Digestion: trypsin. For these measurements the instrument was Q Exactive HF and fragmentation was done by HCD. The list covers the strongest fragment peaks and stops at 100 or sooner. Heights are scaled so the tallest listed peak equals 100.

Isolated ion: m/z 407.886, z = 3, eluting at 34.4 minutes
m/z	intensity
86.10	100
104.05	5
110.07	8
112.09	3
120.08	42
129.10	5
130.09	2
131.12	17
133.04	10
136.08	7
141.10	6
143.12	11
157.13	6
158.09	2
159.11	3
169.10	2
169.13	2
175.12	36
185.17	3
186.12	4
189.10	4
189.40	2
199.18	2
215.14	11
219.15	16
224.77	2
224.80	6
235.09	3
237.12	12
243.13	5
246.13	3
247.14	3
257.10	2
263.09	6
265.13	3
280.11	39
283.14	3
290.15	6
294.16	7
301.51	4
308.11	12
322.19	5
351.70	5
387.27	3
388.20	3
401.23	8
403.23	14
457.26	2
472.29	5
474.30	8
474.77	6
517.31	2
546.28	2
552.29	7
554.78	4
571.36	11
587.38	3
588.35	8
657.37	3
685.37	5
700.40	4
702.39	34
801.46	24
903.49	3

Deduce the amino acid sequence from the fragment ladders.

Precursor neutral mass is 1220.636 Da (m/z 407.886, charge state 3+).

y ladder from the C-terminus, baseline water + proton = 19.018:
y1 175.12: +156.10 = R
y2 290.15: +115.03 = D
y3 403.23: +113.08 = L/I
y4 588.35: +185.12 = K(+57.02)
y5 702.39: +114.04 = N
y6 801.46: +99.07 = V
From the last y ion to the intact peptide (MH+): 420.18 = an unassigned stretch

These steps get as far as (420.18 Da)VNK[Carbamidomethyl]LDR, leaving the gaps open. Any L could be I.

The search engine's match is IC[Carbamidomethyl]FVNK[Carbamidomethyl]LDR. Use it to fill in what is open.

Gap 420.18 -> IC[Carbamidomethyl]F (420.183)
Calculated mass 1220.634 Da; observed 1220.636 Da.

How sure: 90%
Fragment matches: 175.12 = y1 +R, 290.15 = y2 +D, 403.23 = y3 +L, 588.35 = y4 +K[Carbamidomethyl], 702.39 = y5 +N, 351.70 = y5++, 801.46 = y6 +V, 401.23 = y6++, 474.77 = y7++ +F, 554.78 = y8++ +C[Carbamidomethyl], 158.09 = y1-NH3, 685.37 = y5-NH3, 246.13 = a2, 219.15 = int. FV-CO, 247.14 = int. FV, 280.11 = int. C[Carbamidomethyl]F-CO, 308.11 = int. C[Carbamidomethyl]F, 86.10 = Imm-L/I, 112.09 = Imm-R-NH3, 120.08 = Imm-F, 133.04 = Imm-C(cam)